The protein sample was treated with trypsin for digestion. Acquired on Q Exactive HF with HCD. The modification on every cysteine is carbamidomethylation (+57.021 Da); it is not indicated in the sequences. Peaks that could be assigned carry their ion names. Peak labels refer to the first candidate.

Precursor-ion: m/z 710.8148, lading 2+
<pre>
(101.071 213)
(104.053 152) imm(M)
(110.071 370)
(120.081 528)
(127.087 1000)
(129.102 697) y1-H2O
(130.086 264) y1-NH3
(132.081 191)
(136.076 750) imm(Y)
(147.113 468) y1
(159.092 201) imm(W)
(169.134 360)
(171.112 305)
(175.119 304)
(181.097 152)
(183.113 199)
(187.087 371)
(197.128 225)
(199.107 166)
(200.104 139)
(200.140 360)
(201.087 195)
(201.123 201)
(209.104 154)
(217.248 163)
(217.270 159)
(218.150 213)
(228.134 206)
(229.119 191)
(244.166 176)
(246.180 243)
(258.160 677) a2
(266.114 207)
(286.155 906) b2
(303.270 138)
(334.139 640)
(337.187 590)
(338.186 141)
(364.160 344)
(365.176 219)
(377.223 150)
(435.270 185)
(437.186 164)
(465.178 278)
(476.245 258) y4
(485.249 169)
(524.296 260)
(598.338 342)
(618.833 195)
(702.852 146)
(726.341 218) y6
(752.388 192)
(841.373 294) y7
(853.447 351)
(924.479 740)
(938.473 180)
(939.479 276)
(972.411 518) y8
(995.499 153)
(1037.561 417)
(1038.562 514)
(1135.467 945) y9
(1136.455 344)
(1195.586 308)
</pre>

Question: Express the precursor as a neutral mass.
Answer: (m/z − 1.00728) × 2 = 1419.615 Da.

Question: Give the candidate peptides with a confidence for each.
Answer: VWYMDSYTNNK
Estimated confidence: almost certain

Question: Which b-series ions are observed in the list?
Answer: b2.

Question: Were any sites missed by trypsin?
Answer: Count: 0.